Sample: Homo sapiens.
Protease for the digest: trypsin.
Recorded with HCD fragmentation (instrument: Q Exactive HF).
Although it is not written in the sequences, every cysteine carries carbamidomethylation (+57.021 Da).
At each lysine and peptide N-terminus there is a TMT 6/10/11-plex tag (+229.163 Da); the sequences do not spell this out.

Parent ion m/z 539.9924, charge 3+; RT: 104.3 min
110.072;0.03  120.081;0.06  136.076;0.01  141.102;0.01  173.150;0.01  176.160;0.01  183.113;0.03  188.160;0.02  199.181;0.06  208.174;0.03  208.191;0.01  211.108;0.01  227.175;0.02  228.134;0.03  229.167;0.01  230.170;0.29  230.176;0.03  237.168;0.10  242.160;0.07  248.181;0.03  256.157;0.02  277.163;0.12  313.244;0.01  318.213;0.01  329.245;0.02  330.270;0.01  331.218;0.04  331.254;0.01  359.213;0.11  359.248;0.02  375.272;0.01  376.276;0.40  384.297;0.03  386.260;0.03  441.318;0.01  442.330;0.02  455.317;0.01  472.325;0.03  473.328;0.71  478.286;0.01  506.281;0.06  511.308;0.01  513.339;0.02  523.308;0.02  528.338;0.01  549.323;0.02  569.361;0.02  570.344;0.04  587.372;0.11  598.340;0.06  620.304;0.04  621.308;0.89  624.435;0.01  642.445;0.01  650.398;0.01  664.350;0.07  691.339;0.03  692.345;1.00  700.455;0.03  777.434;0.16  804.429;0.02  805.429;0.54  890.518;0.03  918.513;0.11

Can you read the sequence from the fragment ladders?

Since the precursor at m/z 539.9924 has charge 3+, its neutral mass is 1616.955 Da.

With water plus a proton (19.018) as the starting point, the y ladder from the C-terminus reads:
y1 376.276: +357.258 = K(+229.16)
y2 473.328: +97.052 = P
y3 587.372: +114.044 = N
y4 700.455: +113.083 = L/I
Mass difference, last y ion to MH+: 917.51 = an unread stretch

b series, read from the N-terminus, starting from a proton (1.007):
b1 359.213: +358.206 = E with the terminal +229.16
b2 506.281: +147.068 = F
b3 621.308: +115.027 = D
b4 692.345: +71.037 = A
b5 805.429: +113.084 = L/I
b6 918.513: +113.084 = L/I

Match = EFDAILINPK, mass (calc.) = 1616.954 Da. The masses do not tell L from I, so that choice is not read from the ladders.

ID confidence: high
Assignments: {"y1": 376.276, "y2": 473.328, "y2^2": 237.168, "y3": 587.372, "y4": 700.455, "b1": 359.213, "b2": 506.281, "b3": 621.308, "b4": 692.345, "b5": 805.429, "b6": 918.513, "y1-NH3": 359.248, "y2-H2O": 455.317, "y3-H2O": 569.361, "y3-NH3": 570.344, "a1": 331.218, "a2": 478.286, "a4": 664.350, "a5": 777.434, "a6": 890.518, "int IL-CO": 199.181, "int IL": 227.175, "int IN": 228.134, "imm(F)": 120.081, "tag ion": 230.170}